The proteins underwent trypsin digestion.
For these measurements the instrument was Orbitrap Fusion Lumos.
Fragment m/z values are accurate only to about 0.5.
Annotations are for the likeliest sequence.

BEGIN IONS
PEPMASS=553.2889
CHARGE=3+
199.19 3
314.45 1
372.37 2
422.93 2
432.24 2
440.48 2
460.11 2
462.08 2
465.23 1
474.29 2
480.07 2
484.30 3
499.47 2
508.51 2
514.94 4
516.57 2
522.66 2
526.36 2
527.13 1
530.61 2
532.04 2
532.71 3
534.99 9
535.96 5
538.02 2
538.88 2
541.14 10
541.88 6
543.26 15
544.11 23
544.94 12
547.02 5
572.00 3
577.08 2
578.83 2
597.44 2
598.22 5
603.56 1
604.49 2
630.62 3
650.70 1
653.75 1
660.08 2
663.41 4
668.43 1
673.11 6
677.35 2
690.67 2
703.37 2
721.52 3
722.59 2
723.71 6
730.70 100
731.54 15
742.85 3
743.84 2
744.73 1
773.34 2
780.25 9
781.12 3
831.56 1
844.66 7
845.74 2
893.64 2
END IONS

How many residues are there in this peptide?
15 residues in total.

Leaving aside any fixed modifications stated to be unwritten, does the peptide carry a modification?
No modification to report.

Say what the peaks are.
b2 = 199.19, b9(2+) = 514.94, b10(2+) = 543.26, y10(2+) = 572.00, y12(2+) = 673.11, y13(2+) = 730.70, y14(2+) = 780.25

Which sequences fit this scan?
VVDSDYHVLGVDALR
Confidence in the match: confident

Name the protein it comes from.
Glucose-methanol-choline oxidoreductase N-terminal domain-containing protein (SELMODRAFT_90809, D8RD51), residues 454 to 468; it is shared, with other genes numbering 1.

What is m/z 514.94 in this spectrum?
m/z 514.94 is assigned as b9(2+), that is, the first 9 residues (VVDSDYHVL), charge 2+.

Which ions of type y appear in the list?
y10, y12, y13 and y14.